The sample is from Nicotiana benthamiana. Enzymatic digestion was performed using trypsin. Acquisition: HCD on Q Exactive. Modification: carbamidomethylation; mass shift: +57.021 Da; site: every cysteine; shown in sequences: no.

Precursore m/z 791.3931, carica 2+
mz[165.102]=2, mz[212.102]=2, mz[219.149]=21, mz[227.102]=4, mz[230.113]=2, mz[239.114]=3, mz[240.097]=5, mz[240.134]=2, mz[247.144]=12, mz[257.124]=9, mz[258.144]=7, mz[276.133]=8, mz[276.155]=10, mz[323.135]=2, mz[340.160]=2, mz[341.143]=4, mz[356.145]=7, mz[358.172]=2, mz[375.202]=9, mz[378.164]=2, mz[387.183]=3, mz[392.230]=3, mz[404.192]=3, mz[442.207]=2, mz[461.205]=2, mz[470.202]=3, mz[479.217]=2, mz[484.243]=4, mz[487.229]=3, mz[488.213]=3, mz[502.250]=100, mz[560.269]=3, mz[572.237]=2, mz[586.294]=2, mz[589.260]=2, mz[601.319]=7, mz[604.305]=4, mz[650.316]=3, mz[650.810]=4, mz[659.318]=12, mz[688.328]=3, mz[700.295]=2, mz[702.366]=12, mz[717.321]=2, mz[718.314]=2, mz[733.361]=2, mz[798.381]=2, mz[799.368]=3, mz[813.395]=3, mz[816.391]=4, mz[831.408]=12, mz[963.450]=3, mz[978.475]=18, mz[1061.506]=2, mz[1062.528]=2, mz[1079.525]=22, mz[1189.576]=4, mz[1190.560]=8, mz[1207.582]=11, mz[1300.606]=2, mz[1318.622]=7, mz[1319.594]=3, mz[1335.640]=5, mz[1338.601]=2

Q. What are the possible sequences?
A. VFQQTFETVPEEK (prob. 99%)

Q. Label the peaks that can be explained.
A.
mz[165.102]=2 [?], mz[212.102]=2 [int(QT-H2O)], mz[219.149]=21 [a2], mz[227.102]=4 [int(PE)], mz[230.113]=2 [int(QT)], mz[239.114]=3 [?], mz[240.097]=5 [?], mz[240.134]=2 [?], mz[247.144]=12 [b2], mz[257.124]=9 [int(QQ)], mz[258.144]=7 [y2-H2O], mz[276.133]=8 [int(FQ)], mz[276.155]=10 [y2], mz[323.135]=2 [?], mz[340.160]=2 [?], mz[341.143]=4 [?], mz[356.145]=7 [int(PEE)], mz[358.172]=2 [b3-NH3], mz[375.202]=9 [b3], mz[378.164]=2 [int(TFE)], mz[387.183]=3 [y3-H2O], mz[392.230]=3 [?], mz[404.192]=3 [int(FQQ)], mz[442.207]=2 [?], mz[461.205]=2 [?], mz[470.202]=3 [?], mz[479.217]=2 [?], mz[484.243]=4 [y4-H2O], mz[487.229]=3 [?], mz[488.213]=3 [?], mz[502.250]=100 [y4], mz[560.269]=3 [?], mz[572.237]=2 [?], mz[586.294]=2 [b5-H2O], mz[589.260]=2 [?], mz[601.319]=7 [y5], mz[604.305]=4 [b5], mz[650.316]=3 [?], mz[650.810]=4 [?], mz[659.318]=12 [y11-H2O(2+)], mz[688.328]=3 [?], mz[700.295]=2 [?], mz[702.366]=12 [y6], mz[717.321]=2 [?], mz[718.314]=2 [?], mz[733.361]=2 [b6-H2O], mz[798.381]=2 [?], mz[799.368]=3 [?], mz[813.395]=3 [y7-H2O], mz[816.391]=4 [?], mz[831.408]=12 [y7], mz[963.450]=3 [b8-H2O], mz[978.475]=18 [y8], mz[1061.506]=2 [y9-H2O], mz[1062.528]=2 [b9-H2O], mz[1079.525]=22 [y9], mz[1189.576]=4 [y10-H2O], mz[1190.560]=8 [y10-NH3], mz[1207.582]=11 [y10], mz[1300.606]=2 [?], mz[1318.622]=7 [y11-NH3], mz[1319.594]=3 [?], mz[1335.640]=5 [y11], mz[1338.601]=2 [?]

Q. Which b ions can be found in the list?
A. b2, b3 and b5.

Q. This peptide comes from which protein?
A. GEM-like protein 1 (LOC104233223, A0A1U7XD53, Nicotiana sylvestris), residues 173 to 185; the same sequence is also encoded elsewhere (other genes: 1).

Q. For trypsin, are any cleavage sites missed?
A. None.

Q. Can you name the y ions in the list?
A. y2, y4, y5, y6, y7, y8, y9, y10 and y11.